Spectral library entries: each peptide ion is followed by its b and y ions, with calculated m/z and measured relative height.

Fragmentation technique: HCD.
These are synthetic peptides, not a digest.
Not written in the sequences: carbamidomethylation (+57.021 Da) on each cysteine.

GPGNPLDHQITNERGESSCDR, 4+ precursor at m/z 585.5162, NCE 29
[671.973, 100] <y17+++>,[728.994, 50] <y19+++>,[712.315, 15] <y12++>,[655.773, 14] <y11++>,
[709.987, 12] <y18+++>,[155.081, 10] <b2>,[776.344, 10] <y13++>,[326.146, 9] <b4>,
[902.387, 9] <y15++>,[844.874, 7] <y14++>,[563.585, 6] <y14+++>,[601.927, 5] <y15+++>,
[175.119, 3] <y1>,[212.103, 3] <b3>,[605.249, 3] <y10++>,[639.622, 3] <y16+++>,
[1007.456, 3] <y17++>,[958.929, 2] <y16++>,[483.707, 1] <y8++>,[651.310, 1] <b7>,
[788.369, 1] <b8>

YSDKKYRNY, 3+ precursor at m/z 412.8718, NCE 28
[537.272, 100] <y8++>,[436.243, 27] <y6++>,[615.289, 16] <y4>,[743.383, 15] <y5>,
[493.756, 13] <y7++>,[528.267, 9] <b8++>,[182.081, 7] <y1>,[452.225, 4] <y3>,
[251.103, 2] <b2>,[366.130, 2] <b3>

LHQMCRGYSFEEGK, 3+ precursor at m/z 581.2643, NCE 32
[746.321, 100] <y12++>,[251.150, 72] <b2>,[204.134, 38] <y2>,[682.292, 29] <y11++>,
[147.113, 15] <y1>,[814.851, 13] <y13++>,[333.177, 12] <y3>,[379.209, 11] <b3>,
[705.308, 9] <b11++>,[696.320, 6] <y6>,[567.253, 5] <b9++>,[616.772, 5] <y10++>,
[769.829, 5] <b12++>,[462.219, 4] <y4>,[609.288, 4] <y5>,[640.787, 4] <b10++>,
[916.405, 4] <y8>,[798.340, 3] <b13++>,[536.757, 2] <y9++>

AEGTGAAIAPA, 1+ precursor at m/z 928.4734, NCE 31
[558.252, 100] <b7>,[671.336, 67] <b8>,[187.108, 56] <y2>,[487.215, 53] <b6>,
[742.373, 26] <b9>,[258.145, 19] <y3>,[258.108, 14] <b3>,[201.087, 12] <b2>,
[359.156, 11] <b4>,[416.178, 11] <b5>

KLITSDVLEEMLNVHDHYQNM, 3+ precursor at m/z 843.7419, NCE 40
[757.445, 100] <b7>,[355.270, 65] <b3>,[658.377, 65] <b6>,[264.101, 58] <y2>,
[242.186, 46] <b2>,[870.529, 46] <b8>,[150.058, 42] <y1>,[999.572, 42] <b9>,
[1128.615, 42] <b10>,[692.282, 35] <y5>,[944.368, 31] <y7>,[456.318, 19] <b4>,
[807.309, 15] <y6>,[1259.655, 15] <b11>,[543.350, 12] <b5>,[919.472, 12] <b16++>,
[1043.436, 12] <y8>,[1157.479, 12] <y9>,[392.160, 8] <y3>,[1270.563, 8] <y10>

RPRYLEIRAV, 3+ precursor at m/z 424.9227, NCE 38
[408.230, 100] <b6++>,[458.309, 87] <y4>,[558.830, 84] <y9++>,[587.351, 76] <y5>,
[464.772, 34] <b7++>,[863.499, 33] <y7>,[254.161, 32] <b2>,[700.435, 32] <y6>,
[205.635, 31] <b3++>,[118.086, 23] <y1>,[345.224, 16] <y3>,[189.123, 14] <y2>,
[343.708, 12] <b5++>,[510.303, 10] <y8++>,[287.166, 8] <b4++>,[815.452, 6] <b6>,
[928.536, 6] <b7>,[686.410, 3] <b5>

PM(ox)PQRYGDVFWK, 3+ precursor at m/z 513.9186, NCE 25
[648.330, 100] <y10++>,[245.095, 27] <b2>,[721.848, 10] <y11++>,[147.113, 6] <y1>,
[530.748, 6] <b9++>,[604.282, 6] <b10++>,[333.192, 4] <y2>,[481.213, 4] <b8++>,
[579.329, 4] <y4>,[697.322, 2] <b11++>

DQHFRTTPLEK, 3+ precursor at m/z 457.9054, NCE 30
[564.812, 100] <y9++>,[496.282, 47] <y8++>,[147.113, 29] <y1>,[443.712, 29] <b7++>,
[486.292, 22] <y4>,[244.093, 14] <b2>,[381.152, 12] <b3>,[276.155, 11] <y2>,
[548.780, 11] <b9++>,[613.302, 10] <b10++>,[243.650, 7] <y4++>,[688.388, 7] <y6>,
[422.748, 6] <y7++>